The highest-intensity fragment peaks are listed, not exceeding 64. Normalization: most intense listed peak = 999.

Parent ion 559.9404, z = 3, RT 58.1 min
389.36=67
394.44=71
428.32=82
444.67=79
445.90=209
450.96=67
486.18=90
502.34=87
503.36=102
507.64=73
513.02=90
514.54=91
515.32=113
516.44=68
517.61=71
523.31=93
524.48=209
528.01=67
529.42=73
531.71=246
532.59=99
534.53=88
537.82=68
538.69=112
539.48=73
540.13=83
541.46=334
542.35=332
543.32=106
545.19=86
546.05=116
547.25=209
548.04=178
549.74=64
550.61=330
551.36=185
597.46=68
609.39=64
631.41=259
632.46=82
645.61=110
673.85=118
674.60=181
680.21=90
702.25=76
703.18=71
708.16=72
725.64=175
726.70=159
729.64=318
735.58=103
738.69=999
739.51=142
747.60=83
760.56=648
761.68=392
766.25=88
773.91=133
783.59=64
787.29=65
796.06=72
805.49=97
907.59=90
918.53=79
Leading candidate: SDEEKESIEEILEK
Confidence: 99%
Modifications: none; Theoretical neutral mass: 1676.7992 Da; Mass error: +0.1 ppm; Share of listed intensity explained: 36%; Backbone bonds with an ion: 10 of 13; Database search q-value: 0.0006; Protein match: ATP-dependent helicase/nuclease subunit A (addA, Q18AN9); Protein's organism: Clostridioides difficile; Observed mass: 1676.799 Da
Peak assignments:
y3 389.36
y4 502.34
y5 631.41
y6 760.56
y9++ 545.19
y10++ 609.39
y11++ 673.85
y12++ 738.69
y13++ 796.06
b7 805.49
b8 918.53
b9++ 524.48
b11++ 645.61
y5 13C 632.46
y6 13C 761.68

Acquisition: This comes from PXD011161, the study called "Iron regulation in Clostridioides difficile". Source organism: Clostridioides difficile 050-P50-2011. The sample: material: cells (cytoplasmic proteome); genotype: wild type; treatment: low iron; dose: 0.2 µM iron; time: exponential growth phase; medium: Clostridium difficile minimal medium (CDMM). The protease here was trypsin. MS instrument: LTQ Orbitrap Elite | fragmentation: CID. Expect fragment mass errors of up to 0.5 m/z.